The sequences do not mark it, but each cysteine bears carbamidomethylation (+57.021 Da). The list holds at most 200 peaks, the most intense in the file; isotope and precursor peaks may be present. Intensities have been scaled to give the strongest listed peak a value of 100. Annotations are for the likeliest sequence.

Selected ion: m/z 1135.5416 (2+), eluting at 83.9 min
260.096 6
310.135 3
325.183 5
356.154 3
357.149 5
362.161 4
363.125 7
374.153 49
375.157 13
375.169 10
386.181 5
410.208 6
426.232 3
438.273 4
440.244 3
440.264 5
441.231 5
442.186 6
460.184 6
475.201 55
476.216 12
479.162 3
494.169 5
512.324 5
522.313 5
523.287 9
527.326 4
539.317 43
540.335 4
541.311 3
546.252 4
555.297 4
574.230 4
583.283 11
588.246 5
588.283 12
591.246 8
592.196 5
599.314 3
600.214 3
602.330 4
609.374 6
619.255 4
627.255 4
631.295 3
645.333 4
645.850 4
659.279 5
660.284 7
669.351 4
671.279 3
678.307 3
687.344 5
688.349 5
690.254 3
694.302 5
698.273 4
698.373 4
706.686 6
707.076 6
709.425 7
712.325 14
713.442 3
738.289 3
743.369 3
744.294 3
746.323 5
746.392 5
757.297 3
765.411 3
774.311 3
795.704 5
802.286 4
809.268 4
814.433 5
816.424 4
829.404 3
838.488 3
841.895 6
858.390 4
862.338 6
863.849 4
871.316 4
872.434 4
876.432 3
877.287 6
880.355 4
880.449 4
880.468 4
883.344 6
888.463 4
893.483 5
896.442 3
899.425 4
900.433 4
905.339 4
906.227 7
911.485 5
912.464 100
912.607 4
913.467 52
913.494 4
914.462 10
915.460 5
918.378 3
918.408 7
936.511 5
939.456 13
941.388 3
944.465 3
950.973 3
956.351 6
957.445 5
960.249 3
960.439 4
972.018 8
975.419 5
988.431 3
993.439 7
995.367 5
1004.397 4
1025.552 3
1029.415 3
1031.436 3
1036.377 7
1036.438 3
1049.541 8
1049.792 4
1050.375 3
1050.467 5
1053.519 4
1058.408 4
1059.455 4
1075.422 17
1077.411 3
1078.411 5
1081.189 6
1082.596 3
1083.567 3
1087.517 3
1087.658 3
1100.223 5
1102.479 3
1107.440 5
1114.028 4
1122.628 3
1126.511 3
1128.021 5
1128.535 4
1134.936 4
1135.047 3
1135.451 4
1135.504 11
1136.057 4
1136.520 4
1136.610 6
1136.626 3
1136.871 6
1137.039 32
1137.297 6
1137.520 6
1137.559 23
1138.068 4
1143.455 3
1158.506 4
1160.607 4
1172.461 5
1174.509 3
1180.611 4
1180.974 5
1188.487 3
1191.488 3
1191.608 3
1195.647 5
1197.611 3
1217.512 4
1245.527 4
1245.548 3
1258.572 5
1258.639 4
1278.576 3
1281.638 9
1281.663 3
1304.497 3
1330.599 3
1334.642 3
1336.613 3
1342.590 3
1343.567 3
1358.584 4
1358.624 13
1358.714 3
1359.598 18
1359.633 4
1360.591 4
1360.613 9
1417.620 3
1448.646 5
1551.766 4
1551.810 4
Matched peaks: 374.153 y3, 475.201 y4, 588.283 y5, 687.344 y6, 912.464 y8, 1025.552 y9, 1195.647 y11, 460.184 b4, 588.246 b5, 659.279 b6, 774.311 b7, 1075.422 b9, 1188.487 b10, 1245.527 b11, 1358.624 b12, 669.351 y6-H2O, 871.316 b8-H2O, 1217.512 a11, 1330.599 a12, 1126.511 precursor-H2O++, 441.231 int. ITPE, 539.317 int. PQVIT, 375.157 y3 13C, 913.467 y8 13C, 1359.633 b12 13C
Hits: {"EAMQQADDWLGIPQVITPEE": "secure"}
Modified residues: none; Chemical formula: C99H152N24O35S; Calculated mass: 2269.0573 Da; Precursor mass error: +5.0 ppm; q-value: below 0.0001; From protein: Filamin-A (FLNA, P21333); Species: Homo sapiens; Neutral mass: 2269.069 Da; Termini: one end was not made by the enzyme; Residues the ladder does not order: E1-Q4, D8-W9, P13-Q14, P18-E20

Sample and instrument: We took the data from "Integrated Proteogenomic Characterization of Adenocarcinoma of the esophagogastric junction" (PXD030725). The sample was sourced from Homo sapiens. Conditions of this sample: material: esophagogastric junction tissue. Digestion was done with trypsin. The instrument used was autoflex.